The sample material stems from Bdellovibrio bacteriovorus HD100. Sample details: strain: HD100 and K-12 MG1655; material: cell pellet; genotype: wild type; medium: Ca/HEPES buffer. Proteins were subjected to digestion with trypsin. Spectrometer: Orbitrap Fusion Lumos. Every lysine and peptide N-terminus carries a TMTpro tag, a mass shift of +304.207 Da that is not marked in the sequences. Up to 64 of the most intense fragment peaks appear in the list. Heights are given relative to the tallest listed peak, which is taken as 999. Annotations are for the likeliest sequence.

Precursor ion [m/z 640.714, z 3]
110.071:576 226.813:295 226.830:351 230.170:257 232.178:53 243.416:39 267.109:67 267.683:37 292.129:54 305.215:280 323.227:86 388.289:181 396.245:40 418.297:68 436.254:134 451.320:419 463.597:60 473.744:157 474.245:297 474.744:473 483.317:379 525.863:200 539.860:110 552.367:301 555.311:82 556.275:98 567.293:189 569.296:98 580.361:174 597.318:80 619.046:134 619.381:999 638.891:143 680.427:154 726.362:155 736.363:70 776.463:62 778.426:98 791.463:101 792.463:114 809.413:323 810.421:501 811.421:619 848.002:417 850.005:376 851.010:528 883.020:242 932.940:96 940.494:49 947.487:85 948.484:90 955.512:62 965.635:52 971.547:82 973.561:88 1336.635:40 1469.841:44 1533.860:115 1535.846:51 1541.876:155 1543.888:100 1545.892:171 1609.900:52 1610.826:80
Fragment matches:
* 305.215 = whole tag
* 418.297 = b1
* 451.320 = y1
* 483.317 = b3^2+
* 539.860 = b4^2+
* 580.361 = y2
* 619.381 = precursor-CH4SO^3+
* 778.426 = y4-CH4SO
* 955.512 = y5
* 965.635 = b3
* 1469.841 = b7
Match: LKDIM(+15.99)DEK
Confidence in the match: 0.90
Molecular formula: C66[13C]21H149N13[15N]6O25S | Theoretical neutral mass: 1919.1219 Da | Bonds covered: 5 of 7 | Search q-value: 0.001 | Species: Bdellovibrio bacteriovorus | Measured neutral mass: 1919.120 Da